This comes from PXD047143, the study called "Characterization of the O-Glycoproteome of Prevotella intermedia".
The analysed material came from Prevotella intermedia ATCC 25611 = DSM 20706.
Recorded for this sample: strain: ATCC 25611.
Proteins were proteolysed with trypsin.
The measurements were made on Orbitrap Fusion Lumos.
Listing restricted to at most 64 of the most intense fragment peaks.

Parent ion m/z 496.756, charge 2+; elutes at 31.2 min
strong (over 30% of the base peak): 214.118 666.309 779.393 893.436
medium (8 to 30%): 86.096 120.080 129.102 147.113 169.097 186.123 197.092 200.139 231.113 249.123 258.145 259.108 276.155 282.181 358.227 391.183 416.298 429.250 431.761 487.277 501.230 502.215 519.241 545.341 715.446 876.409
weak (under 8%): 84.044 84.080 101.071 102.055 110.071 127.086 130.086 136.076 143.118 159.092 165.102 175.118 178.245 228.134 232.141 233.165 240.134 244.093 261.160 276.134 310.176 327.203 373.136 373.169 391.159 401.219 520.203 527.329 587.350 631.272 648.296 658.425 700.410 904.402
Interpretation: VNIFQDEK - 99%
Mods: none
Neutral mass: 991.497 Da
Stretches of unproven order: none
Peaks accounted for:
imm E-18: 84.044
imm K-17: 84.080
imm L/I: 86.096
imm Q: 101.071
imm E: 102.055
imm F: 120.080
y1-18: 129.102
y1-17: 130.086
y1: 147.113
a2: 186.123
b2-17: 197.092
int NI-28: 200.139
b2: 214.118
int NI: 228.134
int IF-28: 233.165
int QD: 244.093
y2-18: 258.145
int IF: 261.160
int FQ: 276.134
y2: 276.155
b3-17: 310.176
b3: 327.203
int QDE: 373.136
y3-18: 373.169
int FQD: 391.159
y3: 391.183
y4-18: 501.230
y4-17: 502.215
y4: 519.241
int FQDE: 520.203
y5-18: 648.296
y5: 666.309
y6: 779.393
y7-17: 876.409
y7: 893.436
Probable co-eluting peptide: EFGLELRK (2+, m/z 496.28): y3 416.298, y4 545.341, y5 658.425, y6 715.446